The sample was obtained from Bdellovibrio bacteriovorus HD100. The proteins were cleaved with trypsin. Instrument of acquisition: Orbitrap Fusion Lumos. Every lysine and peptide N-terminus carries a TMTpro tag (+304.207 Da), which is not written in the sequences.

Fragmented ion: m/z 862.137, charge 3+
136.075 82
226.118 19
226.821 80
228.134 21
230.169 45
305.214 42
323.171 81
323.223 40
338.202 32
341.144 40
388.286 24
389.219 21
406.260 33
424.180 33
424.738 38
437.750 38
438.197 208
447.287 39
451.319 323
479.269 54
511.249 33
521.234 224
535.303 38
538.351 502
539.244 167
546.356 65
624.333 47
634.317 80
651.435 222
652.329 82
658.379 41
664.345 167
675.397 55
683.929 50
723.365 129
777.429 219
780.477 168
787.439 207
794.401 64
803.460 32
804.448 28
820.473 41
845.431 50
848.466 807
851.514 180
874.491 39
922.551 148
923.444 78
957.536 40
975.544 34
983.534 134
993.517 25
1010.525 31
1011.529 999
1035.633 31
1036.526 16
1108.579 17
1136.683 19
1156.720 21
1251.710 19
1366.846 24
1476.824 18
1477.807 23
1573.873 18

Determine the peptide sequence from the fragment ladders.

Precursor record: m/z 862.137 | charge 3+ | neutral mass 2583.389 Da.

y ions: C-terminus first, starting mass water plus a proton (19.018):
y1 451.319: +432.301 = K(+304.21)
y2 538.351: +87.032 = S
y3 651.435: +113.084 = L/I
y4 780.477: +129.042 = E
y5 851.514: +71.037 = A
y6 922.551: +71.037 = A
y7 1035.633: +113.082 = L/I
y8 1136.683: +101.050 = T
y9 1251.710: +115.027 = D
y11 1476.824: +225.114 = a gap consistent with P + Q
y12 1573.873: +97.049 = P
Remainder from the last y ion to MH+: 1010.52 = a gap, not read here

In the b series, reading runs from the N-terminus and begins at a proton (1.007):
b1 406.260: +405.253 = T with the terminal +304.21
b2 535.303: +129.043 = E
b3 664.345: +129.042 = E
b4 777.429: +113.084 = L/I
b5 848.466: +71.037 = A
b6 1011.529: +163.063 = Y
b7 1108.579: +97.050 = P

Putting the steps together: TEELAYP(225.114 Da)DTLAAELSK. This is not a full sequence. L = Leu or Ile.

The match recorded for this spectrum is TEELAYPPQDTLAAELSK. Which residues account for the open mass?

- PQ: calculated 225.111, observed 225.114
Total: 2583.393 Da calculated, 2583.389 Da from the precursor.

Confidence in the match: high, 99%
Peak labels: 136.075 (imm. Y) | 226.118 (internal PQ) | 305.214 (intact tag) | 323.171 (internal PPQ) | 341.144 (internal PQD) | 406.260 (b1) | 438.197 (internal PPQD) | 451.319 (y1) | 535.303 (b2) | 538.351 (y2) | 539.244 (internal PPQDT) | 651.435 (y3) | 652.329 (internal PPQDTL) | 664.345 (b3) | 777.429 (b4) | 780.477 (y4) | 787.439 (y12++) | 820.473 (a5) | 848.466 (b5) | 851.514 (y5) | 922.551 (y6) | 983.534 (a6) | 993.517 (b6-H2O) | 1011.529 (b6) | 1035.633 (y7) | 1108.579 (b7) | 1136.683 (y8) | 1251.710 (y9) | 1476.824 (y11) | 1573.873 (y12)